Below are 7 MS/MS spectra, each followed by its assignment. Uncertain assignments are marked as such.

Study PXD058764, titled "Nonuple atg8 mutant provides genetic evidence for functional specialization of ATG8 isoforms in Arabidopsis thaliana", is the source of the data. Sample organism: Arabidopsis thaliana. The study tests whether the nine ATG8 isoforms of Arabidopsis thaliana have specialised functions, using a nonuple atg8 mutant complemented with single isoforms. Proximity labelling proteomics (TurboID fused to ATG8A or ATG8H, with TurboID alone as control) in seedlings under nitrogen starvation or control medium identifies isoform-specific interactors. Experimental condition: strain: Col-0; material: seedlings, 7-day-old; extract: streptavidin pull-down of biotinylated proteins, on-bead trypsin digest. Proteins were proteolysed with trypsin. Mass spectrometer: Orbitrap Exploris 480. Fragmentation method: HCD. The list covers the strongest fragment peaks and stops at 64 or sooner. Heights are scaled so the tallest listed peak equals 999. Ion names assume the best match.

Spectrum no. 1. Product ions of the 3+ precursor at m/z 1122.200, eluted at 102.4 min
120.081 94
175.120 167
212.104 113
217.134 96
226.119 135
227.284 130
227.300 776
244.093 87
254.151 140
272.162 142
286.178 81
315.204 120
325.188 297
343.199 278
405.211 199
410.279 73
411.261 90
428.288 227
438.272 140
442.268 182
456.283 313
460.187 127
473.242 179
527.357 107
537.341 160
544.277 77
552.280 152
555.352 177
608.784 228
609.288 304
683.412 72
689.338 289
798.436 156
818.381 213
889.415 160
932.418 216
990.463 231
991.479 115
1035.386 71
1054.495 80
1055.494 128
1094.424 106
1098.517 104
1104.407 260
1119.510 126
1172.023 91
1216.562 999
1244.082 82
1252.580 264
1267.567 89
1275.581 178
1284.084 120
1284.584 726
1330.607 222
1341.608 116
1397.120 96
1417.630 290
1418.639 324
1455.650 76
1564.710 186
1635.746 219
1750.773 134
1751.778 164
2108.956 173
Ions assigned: 120.081: imm(F), 175.120: y1, 212.104: int NP, 226.119: int PQ, 244.093: int QD, 254.151: b3-H2O, 272.162: b3, 286.178: int TAL, 315.204: a4, 325.188: b4-H2O, 343.199: b4, 405.211: y3, 428.288: a5, 438.272: b5-H2O, 456.283: b5, 460.187: int PQM[Oxidation]S, 473.242: int PFLD, 527.357: a6, 537.341: b6-H2O, 544.277: int PFLDA, 552.280: y4, 555.352: b6, 608.784: y10²⁺, 609.288: y10²⁺+i, 683.412: b7, 689.338: y5, 798.436: b8, 818.381: y6, 889.415: y7, 990.463: y8, 1054.495: y18²⁺, 1119.510: y9, 1216.562: y10, 1275.581: y22-NH3²⁺, 1284.084: y22²⁺, 1330.607: y11, 1341.608: y23²⁺, 1397.120: y24-NH3²⁺, 1417.630: y12, 1418.639: y12+i, 1564.710: y13, 1635.746: y14, 1750.773: y15, 1751.778: y15+i
Candidates:
* LGTALVQDPQM[Oxidation]SPFLDAFSNPETAEHFTER (prob. 0.99)
Modified residues: oxidation on M11
Share of listed intensity explained: 69%
Precursor neutral mass: 3363.578 Da

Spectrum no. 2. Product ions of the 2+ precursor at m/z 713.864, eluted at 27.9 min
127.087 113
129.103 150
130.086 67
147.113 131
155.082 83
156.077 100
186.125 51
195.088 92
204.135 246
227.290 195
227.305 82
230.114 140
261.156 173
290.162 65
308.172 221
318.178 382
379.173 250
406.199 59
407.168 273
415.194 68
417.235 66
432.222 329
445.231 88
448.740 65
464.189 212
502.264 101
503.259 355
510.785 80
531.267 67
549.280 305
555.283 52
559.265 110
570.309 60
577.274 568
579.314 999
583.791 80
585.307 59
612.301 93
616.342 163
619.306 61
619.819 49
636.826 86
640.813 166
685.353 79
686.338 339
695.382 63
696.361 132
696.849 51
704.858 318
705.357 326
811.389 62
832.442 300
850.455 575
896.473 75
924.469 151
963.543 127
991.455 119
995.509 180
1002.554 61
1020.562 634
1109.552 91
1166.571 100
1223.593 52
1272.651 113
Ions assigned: 127.087: a2, 129.103: y1-H2O, 130.086: y1-NH3, 147.113: y1, 155.082: b2, 186.125: y2-H2O, 195.088: int HG, 204.135: y2, 261.156: y3, 308.172: int HGI, 318.178: y4, 379.173: a4, 406.199: b8²⁺, 407.168: b4, 415.194: y5-NH3, 432.222: y5, 445.231: int HGIH, 464.189: b5, 503.259: y6, 510.785: y11²⁺, 549.280: a6, 555.283: b11²⁺, 559.265: b6-H2O, 577.274: b6, 579.314: y12²⁺, 583.791: b12²⁺, 612.301: b13²⁺, 616.342: y7, 636.826: y13²⁺, 640.813: b14²⁺, 685.353: y14²⁺, 704.858: parent-H2O²⁺, 705.357: parent-NH3²⁺, 811.389: b8, 850.455: y9, 896.473: a9, 924.469: b9, 963.543: y10, 995.509: b10, 1020.562: y11, 1109.552: b11, 1166.571: b12, 1223.593: b13, 1272.651: y13
Candidates:
* GPDHGIHPLANGGGK (prob. 0.75)
* GPDHGIPHLANGGGK (prob. 0.25)
Precursor neutral mass: 1425.713 Da

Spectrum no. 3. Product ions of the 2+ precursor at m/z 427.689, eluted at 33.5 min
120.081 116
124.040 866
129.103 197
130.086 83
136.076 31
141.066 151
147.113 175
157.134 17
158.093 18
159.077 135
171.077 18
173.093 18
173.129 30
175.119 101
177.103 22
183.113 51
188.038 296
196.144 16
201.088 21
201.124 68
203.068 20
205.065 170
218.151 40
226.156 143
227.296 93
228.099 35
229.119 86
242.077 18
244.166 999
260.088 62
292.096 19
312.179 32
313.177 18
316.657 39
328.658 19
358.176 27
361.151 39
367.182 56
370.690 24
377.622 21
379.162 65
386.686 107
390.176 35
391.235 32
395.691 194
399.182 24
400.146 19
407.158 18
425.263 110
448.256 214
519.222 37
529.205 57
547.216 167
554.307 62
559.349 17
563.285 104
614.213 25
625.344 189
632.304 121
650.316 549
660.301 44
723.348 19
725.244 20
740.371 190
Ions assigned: 120.081: imm(F), 129.103: y1-H2O, 130.086: y1-NH3, 141.066: b2-CH4SO, 147.113: y1, 205.065: b2, 226.156: y2-H2O, 228.099: b3-CH4SO, 242.077: int SDG-H2O, 244.166: y2, 260.088: int SDG, 292.096: b3, 316.657: y6-H2O²⁺, 367.182: y7-CH4SO²⁺, 390.176: y7-H2O²⁺, 391.235: y3, 395.691: parent-CH4SO²⁺, 399.182: y7²⁺, 400.146: b5-CH4SO, 407.158: int SDGF, 448.256: y4, 547.216: b6-CH4SO, 563.285: y5, 632.304: y6-H2O, 650.316: y6
Candidates:
* GM[Oxidation]SDGFPK (prob. 0.99)
Modified residues: oxidation on M2
Share of listed intensity explained: 55%
Precursor neutral mass: 853.363 Da

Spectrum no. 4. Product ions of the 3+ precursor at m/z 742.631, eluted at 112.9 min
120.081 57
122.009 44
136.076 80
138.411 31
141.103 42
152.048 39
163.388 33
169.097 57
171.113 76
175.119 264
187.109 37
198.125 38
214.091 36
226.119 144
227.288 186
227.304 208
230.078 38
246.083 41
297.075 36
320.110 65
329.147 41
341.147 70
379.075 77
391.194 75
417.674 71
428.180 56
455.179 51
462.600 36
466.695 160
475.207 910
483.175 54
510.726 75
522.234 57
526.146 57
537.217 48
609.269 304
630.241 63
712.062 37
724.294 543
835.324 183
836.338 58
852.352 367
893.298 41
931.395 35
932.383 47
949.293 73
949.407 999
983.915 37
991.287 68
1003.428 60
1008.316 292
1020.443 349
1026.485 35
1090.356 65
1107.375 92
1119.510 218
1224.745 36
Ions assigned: 120.081: imm(F), 136.076: imm(Y), 141.103: int AP-CO, 169.097: int AP, 171.113: b2, 175.119: y1, 198.125: int PQ-CO, 226.119: int PQ, 230.078: int ND, 297.075: int FC[Methylthio], 320.110: b3, 329.147: int NDV, 341.147: int PQD, 379.075: int C[Methylthio]ND, 391.194: y3, 417.674: y7-H2O²⁺, 428.180: int PQDS, 455.179: a4, 466.695: y8-NH3²⁺, 475.207: y8²⁺, 483.175: b4, 510.726: y9²⁺, 522.234: y4, 526.146: int FC[Methylthio]ND, 609.269: y5, 630.241: b5, 724.294: y6, 835.324: y7-NH3, 852.352: y7, 931.395: y8-H2O, 932.383: y8-NH3, 949.407: y8, 991.287: b8-NH3, 1008.316: b8, 1020.443: y9, 1090.356: b9-NH3, 1107.375: b9, 1119.510: y10
Candidates:
* LGC[Methylthio]YFC[Methylthio]NDVVAPQDSMTDR (prob. 0.99)
Modified residues: methylthio (MMTS) blocking on C3 and methylthio (MMTS) blocking on C6
Share of listed intensity explained: 85%
Precursor neutral mass: 2224.871 Da

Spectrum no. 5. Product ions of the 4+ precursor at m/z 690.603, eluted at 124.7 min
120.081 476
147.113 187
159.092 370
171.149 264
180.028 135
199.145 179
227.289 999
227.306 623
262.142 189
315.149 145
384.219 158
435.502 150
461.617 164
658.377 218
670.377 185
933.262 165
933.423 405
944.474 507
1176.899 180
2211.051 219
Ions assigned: 120.081: imm(F), 147.113: y1, 171.149: a2, 199.145: b2, 262.142: y2, 384.219: b7²⁺, 670.377: b6, 933.423: y8
Candidates:
* VVVKDEPLEEISEFLVDNDDVLDK (prob. 0.90)
Modified residues: none
Share of listed intensity explained: 35%
Precursor neutral mass: 2758.383 Da

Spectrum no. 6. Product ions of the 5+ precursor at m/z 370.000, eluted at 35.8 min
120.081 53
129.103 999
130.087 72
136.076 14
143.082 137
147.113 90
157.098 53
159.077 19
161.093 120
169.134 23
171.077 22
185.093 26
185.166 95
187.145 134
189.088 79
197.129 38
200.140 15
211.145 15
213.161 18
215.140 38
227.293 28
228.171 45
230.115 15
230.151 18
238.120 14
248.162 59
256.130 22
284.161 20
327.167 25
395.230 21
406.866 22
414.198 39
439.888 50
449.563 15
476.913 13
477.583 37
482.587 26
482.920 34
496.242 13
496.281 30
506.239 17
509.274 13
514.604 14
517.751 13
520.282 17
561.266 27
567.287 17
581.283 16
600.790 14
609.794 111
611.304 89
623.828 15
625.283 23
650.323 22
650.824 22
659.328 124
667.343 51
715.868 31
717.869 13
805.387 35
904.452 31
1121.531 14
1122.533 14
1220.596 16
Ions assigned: 129.103: b2²⁺, 130.087: y1-NH3, 136.076: imm(Y), 147.113: y1, 509.274: y9²⁺, 650.323: y6-H2O, 805.387: y7, 904.452: y8
Candidates:
* KKSENLELVHSDVYGK (prob. 0.90)
Modified residues: none
Share of listed intensity explained: 38%
Precursor neutral mass: 1844.964 Da

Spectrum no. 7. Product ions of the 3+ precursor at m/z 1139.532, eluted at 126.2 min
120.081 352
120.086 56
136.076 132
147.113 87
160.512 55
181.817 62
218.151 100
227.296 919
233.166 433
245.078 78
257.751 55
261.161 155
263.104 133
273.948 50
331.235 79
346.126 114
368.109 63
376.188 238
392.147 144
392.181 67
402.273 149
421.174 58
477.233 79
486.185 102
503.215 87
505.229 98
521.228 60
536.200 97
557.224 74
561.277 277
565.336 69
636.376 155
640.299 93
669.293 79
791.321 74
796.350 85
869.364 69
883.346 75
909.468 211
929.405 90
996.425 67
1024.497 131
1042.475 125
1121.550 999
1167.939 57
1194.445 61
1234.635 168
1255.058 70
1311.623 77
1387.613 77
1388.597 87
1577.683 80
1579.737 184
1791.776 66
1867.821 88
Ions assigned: 120.081: imm(F), 136.076: imm(Y), 147.113: y1, 218.151: y2, 233.166: a2, 245.078: int DE, 261.161: b2, 263.104: int FD, 331.235: y3, 346.126: int PC[Methylthio]V, 376.188: b3, 392.147: int FDE, 392.181: int IDY, 402.273: y4, 421.174: int EYQ, 477.233: a4, 486.185: int PDGTD, 505.229: b4, 536.200: int DEYQ, 557.224: int PDGTDA, 561.277: y11²⁺, 565.336: y5, 636.376: y6, 796.350: b6, 909.468: y9, 1024.497: y10, 1121.550: y11, 1234.635: y12, 1579.737: y15
Candidates:
* LFDEYQIDYIIHGDDPC[Methylthio]VLPDGTDAYALAK (prob. 0.99)
Modified residues: methylthio (MMTS) blocking on C17
Share of listed intensity explained: 65%
Precursor neutral mass: 3415.574 Da